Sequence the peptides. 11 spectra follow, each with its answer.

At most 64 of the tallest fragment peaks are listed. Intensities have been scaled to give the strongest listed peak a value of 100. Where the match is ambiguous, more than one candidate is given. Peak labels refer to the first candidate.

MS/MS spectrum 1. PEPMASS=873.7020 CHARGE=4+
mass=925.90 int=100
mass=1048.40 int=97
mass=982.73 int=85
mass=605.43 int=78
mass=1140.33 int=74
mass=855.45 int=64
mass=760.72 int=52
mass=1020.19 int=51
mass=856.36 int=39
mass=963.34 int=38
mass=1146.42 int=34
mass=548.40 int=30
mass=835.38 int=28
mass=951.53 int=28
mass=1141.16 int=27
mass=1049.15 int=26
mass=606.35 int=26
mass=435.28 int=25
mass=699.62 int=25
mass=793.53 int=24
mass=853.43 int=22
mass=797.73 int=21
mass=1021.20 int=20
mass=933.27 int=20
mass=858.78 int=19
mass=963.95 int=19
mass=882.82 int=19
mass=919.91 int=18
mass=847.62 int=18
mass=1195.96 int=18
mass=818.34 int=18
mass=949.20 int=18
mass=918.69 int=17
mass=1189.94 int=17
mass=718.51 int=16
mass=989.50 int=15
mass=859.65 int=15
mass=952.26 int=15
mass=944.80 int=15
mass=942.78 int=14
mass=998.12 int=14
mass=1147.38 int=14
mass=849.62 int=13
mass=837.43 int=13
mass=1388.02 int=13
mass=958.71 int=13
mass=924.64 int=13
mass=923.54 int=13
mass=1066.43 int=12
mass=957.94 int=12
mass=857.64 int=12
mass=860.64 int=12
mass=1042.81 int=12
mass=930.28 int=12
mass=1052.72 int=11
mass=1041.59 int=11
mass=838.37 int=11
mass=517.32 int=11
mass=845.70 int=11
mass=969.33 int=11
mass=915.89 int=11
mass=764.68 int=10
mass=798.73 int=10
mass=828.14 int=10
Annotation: b26³⁺ = 925.90, y20²⁺ = 1048.40, y5 = 605.43, b29³⁺ = 1020.19, b27³⁺ = 963.34, y22²⁺ = 1146.42, y4 = 548.40, b23³⁺ = 835.38, y5 iso1 = 606.35, y3 = 435.28, b22³⁺ = 797.73, y7 = 847.62, b22²⁺ = 1195.96, y8 = 918.69, y6 = 718.51, y9 = 989.50, b26²⁺ = 1388.02, b9 = 1041.59, y22³⁺ = 764.68
Best candidate: QKGWDVDIVC(cam)PVPDGSRPAAIQIAAELGLPYR
Certainty: 90%
Chemical formula: C156H247N43O46S; Source protein: amidophosphoribosyltransferase (CHLRE_05g234638v5, A0A2K3DSL4); Protein's organism: Chlamydomonas reinhardtii

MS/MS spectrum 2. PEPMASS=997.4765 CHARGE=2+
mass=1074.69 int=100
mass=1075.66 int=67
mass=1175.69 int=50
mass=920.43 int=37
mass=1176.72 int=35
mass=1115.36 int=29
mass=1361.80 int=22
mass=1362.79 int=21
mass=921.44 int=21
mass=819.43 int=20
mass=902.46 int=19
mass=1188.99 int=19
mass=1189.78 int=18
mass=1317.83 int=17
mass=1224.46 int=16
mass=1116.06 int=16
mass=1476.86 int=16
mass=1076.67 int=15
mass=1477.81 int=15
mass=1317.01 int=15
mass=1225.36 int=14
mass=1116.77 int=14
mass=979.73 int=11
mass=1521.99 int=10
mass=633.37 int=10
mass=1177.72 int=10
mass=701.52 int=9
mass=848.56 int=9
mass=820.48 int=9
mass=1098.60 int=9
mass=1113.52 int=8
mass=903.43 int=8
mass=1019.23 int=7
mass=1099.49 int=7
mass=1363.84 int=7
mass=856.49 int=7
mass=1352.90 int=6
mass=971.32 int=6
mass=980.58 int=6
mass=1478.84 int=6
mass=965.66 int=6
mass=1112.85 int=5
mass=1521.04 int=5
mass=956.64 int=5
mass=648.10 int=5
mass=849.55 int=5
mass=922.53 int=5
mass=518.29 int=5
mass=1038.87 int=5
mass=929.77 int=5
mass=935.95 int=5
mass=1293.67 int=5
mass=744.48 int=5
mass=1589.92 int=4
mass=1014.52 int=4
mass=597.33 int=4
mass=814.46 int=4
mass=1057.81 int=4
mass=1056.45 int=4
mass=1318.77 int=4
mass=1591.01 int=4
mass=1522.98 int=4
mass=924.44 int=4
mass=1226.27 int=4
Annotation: y10 = 1074.69, y10 iso1 = 1075.66, y11 = 1175.69, b8 = 920.43, y11 iso1 = 1176.72, y12 = 1361.80, y12 iso1 = 1362.79, b8 iso1 = 921.44, b7 = 819.43, b8-H2O = 902.46, y13 = 1476.86, y13 iso1 = 1477.81, b6 = 633.37, y7 = 701.52, y8 = 848.56, b7 iso1 = 820.48, y8 iso1 = 849.55, b5 = 518.29, b11 = 1293.67, y14 = 1589.92, y14 iso1 = 1591.01
Best candidate: AM(ox)ADLDWTPEFGLVDGLK
Certainty: 90%
Chemical formula: C90H136N20O29S; Source protein: 38 kDa ribosome-associated protein (Rap38, Q6Y682); Protein's organism: Chlamydomonas reinhardtii

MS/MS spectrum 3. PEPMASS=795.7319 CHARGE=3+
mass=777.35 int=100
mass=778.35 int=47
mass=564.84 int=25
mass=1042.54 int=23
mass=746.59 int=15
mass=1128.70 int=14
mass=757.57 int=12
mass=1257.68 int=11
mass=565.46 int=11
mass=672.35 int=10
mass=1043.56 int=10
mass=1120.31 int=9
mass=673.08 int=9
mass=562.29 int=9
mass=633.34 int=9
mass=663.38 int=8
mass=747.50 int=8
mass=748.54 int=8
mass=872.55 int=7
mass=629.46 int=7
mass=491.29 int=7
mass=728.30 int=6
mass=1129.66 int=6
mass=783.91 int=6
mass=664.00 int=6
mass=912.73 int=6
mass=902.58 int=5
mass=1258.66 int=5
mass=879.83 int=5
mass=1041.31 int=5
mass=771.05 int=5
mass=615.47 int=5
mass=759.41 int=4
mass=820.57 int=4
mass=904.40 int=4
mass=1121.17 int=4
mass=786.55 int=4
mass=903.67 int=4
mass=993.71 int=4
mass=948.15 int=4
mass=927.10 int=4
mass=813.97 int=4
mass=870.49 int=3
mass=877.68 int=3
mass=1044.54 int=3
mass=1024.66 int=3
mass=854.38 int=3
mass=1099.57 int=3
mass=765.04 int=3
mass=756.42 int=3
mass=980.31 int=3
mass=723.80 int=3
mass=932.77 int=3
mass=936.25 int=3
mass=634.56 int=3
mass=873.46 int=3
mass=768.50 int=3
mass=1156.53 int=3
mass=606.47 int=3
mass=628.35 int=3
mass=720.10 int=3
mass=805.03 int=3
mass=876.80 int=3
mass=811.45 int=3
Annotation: y11²⁺ = 564.84, b11 = 1042.54, y7 = 746.59, y11 = 1128.70, y16²⁺ = 757.57, b14 = 1257.68, y14²⁺ = 672.35, b11 iso1 = 1043.56, b24²⁺ or y23-H2O²⁺ = 1120.31, y5 = 562.29, y6 = 633.34, y14-H2O²⁺ = 663.38, y7 iso1 = 747.50, b9 = 872.55, y4 = 491.29, y11 iso1 = 1129.66, y9 = 902.58, b14 iso1 = 1258.66, b8 = 759.41, y9 iso1 = 903.67, y17²⁺ = 813.97, b12 = 1099.57, b9 iso1 = 873.46, b13 = 1156.53, b7 = 628.35
Best candidate: AGGPVDMMLGIGGTPEGVIAAC(cam)ALK
Certainty: 99%
Chemical formula: C102H173N27O32S3

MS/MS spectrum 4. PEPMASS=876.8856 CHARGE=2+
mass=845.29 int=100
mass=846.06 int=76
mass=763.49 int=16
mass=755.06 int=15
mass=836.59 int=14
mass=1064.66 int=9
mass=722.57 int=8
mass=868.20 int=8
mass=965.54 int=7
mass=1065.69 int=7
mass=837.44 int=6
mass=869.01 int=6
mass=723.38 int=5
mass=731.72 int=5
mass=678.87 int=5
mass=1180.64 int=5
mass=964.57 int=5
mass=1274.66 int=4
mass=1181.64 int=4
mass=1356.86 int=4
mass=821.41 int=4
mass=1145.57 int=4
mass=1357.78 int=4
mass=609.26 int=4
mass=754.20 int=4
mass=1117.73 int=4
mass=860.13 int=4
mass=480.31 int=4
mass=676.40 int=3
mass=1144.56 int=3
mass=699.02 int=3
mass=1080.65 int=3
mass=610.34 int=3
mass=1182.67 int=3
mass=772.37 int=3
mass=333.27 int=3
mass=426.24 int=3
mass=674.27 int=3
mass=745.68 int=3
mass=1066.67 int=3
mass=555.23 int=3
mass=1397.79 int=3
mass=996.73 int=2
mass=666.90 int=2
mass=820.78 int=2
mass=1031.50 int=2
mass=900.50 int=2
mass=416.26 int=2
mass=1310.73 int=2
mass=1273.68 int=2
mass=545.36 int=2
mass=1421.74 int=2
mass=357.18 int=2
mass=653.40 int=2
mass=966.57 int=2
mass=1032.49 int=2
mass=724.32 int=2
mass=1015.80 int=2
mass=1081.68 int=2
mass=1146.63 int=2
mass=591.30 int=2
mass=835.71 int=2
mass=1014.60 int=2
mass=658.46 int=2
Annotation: y6 = 836.59, y5 = 722.57, y6 iso1 = 837.44, y9 = 1180.64, y7 = 964.57, y4 = 609.26, y3 = 480.31, b10 = 1144.56, b7-NH3 = 772.37, y2 = 333.27, b4-H2O = 426.24, b6 = 674.27, b5-H2O = 555.23, b9 = 1031.50, b8-NH3 = 900.50, a4 = 416.26, b11 = 1273.68, a5 = 545.36, b3 = 357.18, y4-H2O = 591.30, b9-NH3 = 1014.60
Best candidate: (ac)-ADQSETDKNIEM(ox)WK
Certainty: 90%
Chemical formula: C73H113N19O29S; Source protein: Eukaryotic release factor 1 (CHLRE_13g587050v5, Q8VZZ5); Protein's organism: Chlamydomonas reinhardtii

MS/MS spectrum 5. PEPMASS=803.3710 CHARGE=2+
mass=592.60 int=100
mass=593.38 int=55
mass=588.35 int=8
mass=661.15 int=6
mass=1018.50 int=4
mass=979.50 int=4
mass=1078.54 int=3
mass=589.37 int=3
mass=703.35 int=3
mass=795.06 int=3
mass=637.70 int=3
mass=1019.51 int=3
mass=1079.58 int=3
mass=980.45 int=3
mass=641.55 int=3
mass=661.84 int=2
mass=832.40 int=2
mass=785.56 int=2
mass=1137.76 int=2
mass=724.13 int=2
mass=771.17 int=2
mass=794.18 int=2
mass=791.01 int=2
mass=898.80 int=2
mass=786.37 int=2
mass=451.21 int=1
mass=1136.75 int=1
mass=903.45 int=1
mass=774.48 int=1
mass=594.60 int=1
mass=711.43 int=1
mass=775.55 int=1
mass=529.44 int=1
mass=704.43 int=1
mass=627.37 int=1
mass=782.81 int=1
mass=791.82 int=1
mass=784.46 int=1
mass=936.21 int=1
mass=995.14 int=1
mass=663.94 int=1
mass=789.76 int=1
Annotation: y6 = 588.35, b9 = 1018.50, y9 = 979.50, y10 = 1078.54, y7 = 703.35, b9 iso1 = 1019.51, y10 iso1 = 1079.58, y9 iso1 = 980.45, y8 = 832.40, y7 iso1 = 704.43
Best candidate: LAEDVVM(ox)EDPGSTAR
Certainty: 90%
Chemical formula: C65H108N18O27S; Source protein: RRM Nup35-type domain-containing protein (CHLRE_12g553050v5, A0A2K3D606); Protein's organism: Chlamydomonas reinhardtii

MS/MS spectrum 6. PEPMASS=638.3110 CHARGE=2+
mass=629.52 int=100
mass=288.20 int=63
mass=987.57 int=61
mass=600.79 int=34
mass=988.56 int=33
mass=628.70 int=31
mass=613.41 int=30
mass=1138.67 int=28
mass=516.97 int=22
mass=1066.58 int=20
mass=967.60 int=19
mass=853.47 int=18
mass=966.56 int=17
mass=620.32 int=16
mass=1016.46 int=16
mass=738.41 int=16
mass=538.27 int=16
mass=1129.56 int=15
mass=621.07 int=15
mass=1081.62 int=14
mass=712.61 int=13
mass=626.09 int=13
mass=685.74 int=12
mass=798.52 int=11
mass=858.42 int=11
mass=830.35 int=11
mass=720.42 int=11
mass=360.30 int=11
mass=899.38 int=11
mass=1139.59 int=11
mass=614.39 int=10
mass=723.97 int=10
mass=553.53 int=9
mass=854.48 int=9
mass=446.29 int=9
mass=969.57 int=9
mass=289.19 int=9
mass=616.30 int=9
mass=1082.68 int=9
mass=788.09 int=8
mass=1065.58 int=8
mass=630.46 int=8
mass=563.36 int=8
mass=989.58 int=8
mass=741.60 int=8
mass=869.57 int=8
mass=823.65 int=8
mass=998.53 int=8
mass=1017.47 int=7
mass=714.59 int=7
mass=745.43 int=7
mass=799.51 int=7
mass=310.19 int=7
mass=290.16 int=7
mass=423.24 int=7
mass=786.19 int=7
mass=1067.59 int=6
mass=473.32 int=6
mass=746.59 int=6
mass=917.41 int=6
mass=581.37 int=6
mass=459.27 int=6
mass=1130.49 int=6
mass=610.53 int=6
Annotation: precursor-H2O²⁺ = 629.52, y5²⁺ = 288.20, y10 = 1138.67, y7 = 853.47, y8 = 966.56, b9 = 1016.46, y6 = 738.41, b5 = 538.27, b10 = 1129.56, y9 = 1081.62, b7 = 830.35, y6-H2O = 720.42, b8-H2O = 899.38, y10 iso1 = 1139.59, y7 iso1 = 854.48, y4 = 446.29, y9 iso1 = 1082.68, b9-H2O = 998.53, b9 iso1 = 1017.47, b3 = 310.19, b4 = 423.24, b8 = 917.41, b8²⁺ = 459.27, b10 iso1 = 1130.49
Best candidate: HGDIDYESVIK
Certainty: 99%
Chemical formula: C56H86N14O20; Source protein: AAA+ ATPase domain-containing protein (CHLRE_17g710150v5, A8IR41); Protein's organism: Chlamydomonas reinhardtii

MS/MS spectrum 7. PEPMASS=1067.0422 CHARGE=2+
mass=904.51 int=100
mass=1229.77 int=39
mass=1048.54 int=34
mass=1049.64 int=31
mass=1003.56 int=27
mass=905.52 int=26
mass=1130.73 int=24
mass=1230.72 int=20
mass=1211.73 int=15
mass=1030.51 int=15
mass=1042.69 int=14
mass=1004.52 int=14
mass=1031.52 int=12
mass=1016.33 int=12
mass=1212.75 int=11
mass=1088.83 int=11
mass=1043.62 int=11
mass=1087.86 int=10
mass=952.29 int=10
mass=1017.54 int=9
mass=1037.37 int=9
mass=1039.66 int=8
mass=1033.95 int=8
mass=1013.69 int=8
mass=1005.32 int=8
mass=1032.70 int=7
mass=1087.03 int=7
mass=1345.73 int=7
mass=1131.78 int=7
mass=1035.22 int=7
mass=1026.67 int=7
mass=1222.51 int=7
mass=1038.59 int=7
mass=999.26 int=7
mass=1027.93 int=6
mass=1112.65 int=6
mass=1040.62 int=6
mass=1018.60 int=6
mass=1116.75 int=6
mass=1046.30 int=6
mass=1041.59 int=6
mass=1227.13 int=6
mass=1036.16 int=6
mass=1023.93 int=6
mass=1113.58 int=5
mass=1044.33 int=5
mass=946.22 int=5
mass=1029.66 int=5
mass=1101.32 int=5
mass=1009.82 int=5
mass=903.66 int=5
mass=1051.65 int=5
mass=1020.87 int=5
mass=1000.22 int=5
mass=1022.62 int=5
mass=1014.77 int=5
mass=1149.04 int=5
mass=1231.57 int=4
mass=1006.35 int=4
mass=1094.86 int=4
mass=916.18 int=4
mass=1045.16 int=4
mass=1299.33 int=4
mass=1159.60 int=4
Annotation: y8 = 904.51, b11 = 1229.77, y9 = 1003.56, y8 iso1 = 905.52, b10 = 1130.73, y11 = 1230.72, b11-H2O = 1211.73, y9 iso1 = 1004.52, y12 = 1345.73, b10 iso1 = 1131.78, b10-H2O = 1112.65, y11 iso1 = 1231.57
Best candidate: VTVVEFLDNIVPSMDAEVR
Certainty: 90%
Chemical formula: C94H153N23O31S; Source protein: Dihydrolipoyl dehydrogenase (CHLRE_18g749847v5, A8J1T4); Protein's organism: Chlamydomonas reinhardtii

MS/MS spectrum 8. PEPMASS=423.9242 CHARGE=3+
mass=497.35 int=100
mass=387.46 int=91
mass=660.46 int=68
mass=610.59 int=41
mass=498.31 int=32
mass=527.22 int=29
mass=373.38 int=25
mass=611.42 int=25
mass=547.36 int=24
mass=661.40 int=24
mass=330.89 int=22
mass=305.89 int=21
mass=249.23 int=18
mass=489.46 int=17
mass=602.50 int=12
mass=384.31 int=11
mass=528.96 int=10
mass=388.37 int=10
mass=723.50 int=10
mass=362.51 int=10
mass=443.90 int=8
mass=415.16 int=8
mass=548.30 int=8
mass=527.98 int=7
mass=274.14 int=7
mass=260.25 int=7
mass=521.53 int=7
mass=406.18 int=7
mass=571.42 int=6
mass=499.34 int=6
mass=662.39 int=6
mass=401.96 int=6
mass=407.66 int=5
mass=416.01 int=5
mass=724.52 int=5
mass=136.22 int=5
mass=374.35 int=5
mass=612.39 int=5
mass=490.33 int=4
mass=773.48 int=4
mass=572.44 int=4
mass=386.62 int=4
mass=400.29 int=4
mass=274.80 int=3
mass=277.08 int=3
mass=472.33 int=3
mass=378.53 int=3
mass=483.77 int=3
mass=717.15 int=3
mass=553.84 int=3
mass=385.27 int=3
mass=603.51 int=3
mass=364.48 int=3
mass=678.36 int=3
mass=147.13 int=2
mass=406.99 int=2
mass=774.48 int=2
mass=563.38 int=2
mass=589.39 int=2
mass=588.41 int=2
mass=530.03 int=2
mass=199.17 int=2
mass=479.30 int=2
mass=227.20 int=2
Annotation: y5 = 497.35, b6²⁺ = 387.46, b5 = 660.46, y6 = 610.59, y5 iso1 = 498.31, b4 = 547.36, b5 iso1 = 661.40, b5²⁺ = 330.89, y6²⁺ = 305.89, y5²⁺ = 249.23, b3 = 384.31, y7 = 723.50, y7²⁺ = 362.51, y8²⁺ = 443.90, b4 iso1 = 548.30, y7 iso1 = 724.52, b6 = 773.48, y4 = 400.29, b3 iso1 = 385.27, y1 = 147.13, b6 iso1 = 774.48
Best candidate: RNIYILPPGVK
Certainty: 99%
Chemical formula: C60H100N16O14

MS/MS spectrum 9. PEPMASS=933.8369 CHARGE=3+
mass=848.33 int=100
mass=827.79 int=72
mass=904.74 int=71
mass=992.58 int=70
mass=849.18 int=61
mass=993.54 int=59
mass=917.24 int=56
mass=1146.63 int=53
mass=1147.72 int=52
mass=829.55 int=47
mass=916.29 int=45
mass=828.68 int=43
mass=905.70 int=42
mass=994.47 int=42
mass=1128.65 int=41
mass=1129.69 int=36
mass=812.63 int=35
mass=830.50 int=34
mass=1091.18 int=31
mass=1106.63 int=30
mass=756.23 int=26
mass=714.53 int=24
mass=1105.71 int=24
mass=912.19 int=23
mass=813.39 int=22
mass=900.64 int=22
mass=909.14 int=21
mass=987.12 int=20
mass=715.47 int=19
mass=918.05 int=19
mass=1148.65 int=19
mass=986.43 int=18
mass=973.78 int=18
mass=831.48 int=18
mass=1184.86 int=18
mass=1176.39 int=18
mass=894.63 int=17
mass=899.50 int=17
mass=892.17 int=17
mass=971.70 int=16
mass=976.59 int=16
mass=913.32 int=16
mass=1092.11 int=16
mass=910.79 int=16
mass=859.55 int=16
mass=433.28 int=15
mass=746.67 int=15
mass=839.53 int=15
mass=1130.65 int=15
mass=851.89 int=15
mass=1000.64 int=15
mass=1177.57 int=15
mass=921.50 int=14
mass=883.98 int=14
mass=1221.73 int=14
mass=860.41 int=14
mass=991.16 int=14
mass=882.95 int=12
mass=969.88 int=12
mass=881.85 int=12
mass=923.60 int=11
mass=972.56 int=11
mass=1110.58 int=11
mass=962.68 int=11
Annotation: b17²⁺ = 848.33, y16²⁺ = 827.79, b18²⁺ = 904.74, y9 = 992.58, b11 = 1146.63, y8 = 829.55, b11-H2O = 1128.65, b11-H2O iso1 = 1129.69, b16²⁺ = 812.63, b15²⁺ = 756.23, y7 = 714.53, y10 = 1105.71, b19²⁺ = 986.43, b8 = 859.55, y4 = 433.28
Best candidate: LADSPYVLSSIPPVALALYDPALSAQK
Certainty: 90%
Chemical formula: C130H207N29O39; Source protein: NAD-dependent epimerase/dehydratase domain-containing protein (CHLRE_14g628500v5, A0A2K3CYJ2); Protein's organism: Chlamydomonas reinhardtii

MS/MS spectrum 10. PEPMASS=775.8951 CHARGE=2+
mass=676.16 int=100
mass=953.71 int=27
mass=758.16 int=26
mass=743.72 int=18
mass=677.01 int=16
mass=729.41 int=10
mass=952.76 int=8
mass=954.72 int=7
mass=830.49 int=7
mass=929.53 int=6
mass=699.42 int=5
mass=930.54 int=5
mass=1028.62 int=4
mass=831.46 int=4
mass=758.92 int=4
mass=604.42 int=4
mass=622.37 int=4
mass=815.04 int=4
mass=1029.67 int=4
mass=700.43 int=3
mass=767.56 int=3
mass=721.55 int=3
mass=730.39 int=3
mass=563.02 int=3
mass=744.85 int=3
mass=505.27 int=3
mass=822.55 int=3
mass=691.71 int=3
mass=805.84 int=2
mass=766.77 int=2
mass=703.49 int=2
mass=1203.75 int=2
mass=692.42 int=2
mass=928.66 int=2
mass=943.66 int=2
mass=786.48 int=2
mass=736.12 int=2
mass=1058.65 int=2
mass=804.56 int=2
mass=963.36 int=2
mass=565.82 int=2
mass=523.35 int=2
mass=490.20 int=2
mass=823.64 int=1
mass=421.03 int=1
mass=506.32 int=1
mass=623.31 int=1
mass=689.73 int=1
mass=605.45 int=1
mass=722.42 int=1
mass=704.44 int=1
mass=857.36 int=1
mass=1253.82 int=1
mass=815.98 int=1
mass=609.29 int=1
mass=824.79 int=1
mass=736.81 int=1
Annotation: y16²⁺ = 676.16, y9 = 729.41, y10 = 830.49, y11 = 929.53, y12 = 1028.62, y10 iso1 = 831.46, b7-H2O = 604.42, b7 = 622.37, y12 iso1 = 1029.67, b8 = 721.55, y9 iso1 = 730.39, b6-H2O = 505.27, b9 = 822.55, b8-H2O = 703.49, b9 iso1 = 823.64, b7 iso1 = 623.31, b7-H2O iso1 = 605.45, b8 iso1 = 722.42, b8-H2O iso1 = 704.44
Best candidate: EAPPGAVVTPAAGGSGGR
Certainty: 90%
Chemical formula: C65H107N21O23; Source protein: Uncharacterized protein (CHLRE_17g744897v5, A0A2K3CS08); Protein's organism: Chlamydomonas reinhardtii

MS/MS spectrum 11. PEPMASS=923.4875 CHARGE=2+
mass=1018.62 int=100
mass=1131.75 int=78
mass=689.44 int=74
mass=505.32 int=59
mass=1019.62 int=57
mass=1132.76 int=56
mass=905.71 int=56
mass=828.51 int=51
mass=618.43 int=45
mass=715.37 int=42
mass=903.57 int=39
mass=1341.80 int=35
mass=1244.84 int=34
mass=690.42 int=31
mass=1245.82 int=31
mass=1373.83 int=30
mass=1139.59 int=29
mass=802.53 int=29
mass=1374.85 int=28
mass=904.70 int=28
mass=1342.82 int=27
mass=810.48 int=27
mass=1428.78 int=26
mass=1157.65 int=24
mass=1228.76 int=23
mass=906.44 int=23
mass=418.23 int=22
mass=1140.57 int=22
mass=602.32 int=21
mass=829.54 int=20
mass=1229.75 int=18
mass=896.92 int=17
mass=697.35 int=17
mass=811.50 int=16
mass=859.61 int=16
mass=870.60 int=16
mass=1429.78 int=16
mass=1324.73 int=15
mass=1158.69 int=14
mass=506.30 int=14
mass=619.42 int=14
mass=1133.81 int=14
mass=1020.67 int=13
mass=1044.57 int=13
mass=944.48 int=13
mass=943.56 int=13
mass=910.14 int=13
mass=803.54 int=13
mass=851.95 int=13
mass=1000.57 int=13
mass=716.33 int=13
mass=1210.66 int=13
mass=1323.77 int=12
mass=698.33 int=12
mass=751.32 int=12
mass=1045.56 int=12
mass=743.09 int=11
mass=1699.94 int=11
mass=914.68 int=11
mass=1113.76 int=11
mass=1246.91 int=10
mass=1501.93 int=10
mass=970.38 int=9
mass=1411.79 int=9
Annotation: y10 = 1018.62, y11 = 1131.75, y7 = 689.44, y5 = 505.32, y10 iso1 = 1019.62, y11 iso1 = 1132.76, b8 = 828.51, y6 = 618.43, b7 = 715.37, y9 = 903.57, b13 = 1341.80, y12 = 1244.84, y7 iso1 = 690.42, y12 iso1 = 1245.82, y13 = 1373.83, b11-H2O = 1139.59, y8 = 802.53, y13 iso1 = 1374.85, y9 iso1 = 904.70, b13 iso1 = 1342.82, b8-H2O = 810.48, b14 = 1428.78, b11 = 1157.65, b12 = 1228.76, y4 = 418.23, b6 = 602.32, b8 iso1 = 829.54, b12 iso1 = 1229.75, b7-H2O = 697.35, b14 iso1 = 1429.78, b13-NH3 = 1324.73, b11 iso1 = 1158.69, y5 iso1 = 506.30, y6 iso1 = 619.42, b10 = 1044.57, b9 = 943.56, y8 iso1 = 803.54, y10-H2O = 1000.57, b7 iso1 = 716.33, b12-H2O = 1210.66, b13-H2O = 1323.77, b17 = 1699.94, precursor-H2O²⁺ = 914.68, y14 = 1501.93, b14-NH3 = 1411.79
Best candidate: DTGAQELLDTLALSSAIK
Certainty: 99%
Chemical formula: C79H136N20O30; Source protein: Uncharacterized protein (CHLRE_16g695050v5, A0A2K3CS97); Protein's organism: Chlamydomonas reinhardtii

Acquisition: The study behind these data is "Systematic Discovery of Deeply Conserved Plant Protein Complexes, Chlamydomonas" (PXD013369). Sample from Chlamydomonas reinhardtii. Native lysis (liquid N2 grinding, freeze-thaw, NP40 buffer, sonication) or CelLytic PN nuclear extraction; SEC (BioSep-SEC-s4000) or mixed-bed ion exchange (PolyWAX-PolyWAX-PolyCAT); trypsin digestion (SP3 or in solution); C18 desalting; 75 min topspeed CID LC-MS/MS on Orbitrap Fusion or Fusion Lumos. Conditions of this sample: run type: fraction series; strain: UTEX 2337 (cell wall-less); material: whole cells; extract: nuclear extract (CelLytic PN kit); method: size exclusion fractionation (BioSep-SEC-s4000), Orbitrap Fusion; fraction: 34. The peptides come from proteins digested with trypsin. Fragment tolerance: 0.5 m/z.